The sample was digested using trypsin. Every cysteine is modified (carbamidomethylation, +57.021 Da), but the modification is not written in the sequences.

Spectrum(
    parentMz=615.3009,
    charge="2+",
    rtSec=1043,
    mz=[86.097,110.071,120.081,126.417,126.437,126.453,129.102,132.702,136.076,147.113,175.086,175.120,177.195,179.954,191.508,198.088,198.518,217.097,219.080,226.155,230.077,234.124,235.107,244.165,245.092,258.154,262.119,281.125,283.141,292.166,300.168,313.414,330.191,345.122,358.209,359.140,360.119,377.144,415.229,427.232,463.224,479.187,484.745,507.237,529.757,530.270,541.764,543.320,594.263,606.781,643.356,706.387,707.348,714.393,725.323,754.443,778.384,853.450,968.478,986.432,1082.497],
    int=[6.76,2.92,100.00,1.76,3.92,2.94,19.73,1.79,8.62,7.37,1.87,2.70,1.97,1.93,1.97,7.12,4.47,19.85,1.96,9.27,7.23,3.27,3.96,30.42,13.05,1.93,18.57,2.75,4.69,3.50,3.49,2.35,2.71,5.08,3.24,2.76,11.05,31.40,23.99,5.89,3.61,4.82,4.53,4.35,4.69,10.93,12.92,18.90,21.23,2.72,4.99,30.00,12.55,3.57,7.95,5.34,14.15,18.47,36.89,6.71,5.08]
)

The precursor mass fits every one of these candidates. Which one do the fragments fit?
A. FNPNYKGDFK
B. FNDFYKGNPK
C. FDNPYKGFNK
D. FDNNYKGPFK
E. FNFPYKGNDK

B

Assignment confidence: confident, 99%
Peaks accounted for: 147.113 is y1, 244.165 is y2, 358.209 is y3, 415.229 is y4, 543.320 is y5, 706.387 is y6, 853.450 is y7, 427.232 is y7++, 968.478 is y8, 484.745 is y8++, 541.764 is y9++, 262.119 is b2, 377.144 is b3, 986.432 is b8, 129.102 is y1-H2O, 226.155 is y2-H2O, 245.092 is b2-NH3, 359.140 is b3-H2O, 360.119 is b3-NH3, 234.124 is a2, 606.781 is parent-NH3++, 230.077 is internal ND, 292.166 is internal YK, 300.168 is internal KGN, 120.081 is imm F, 136.076 is imm Y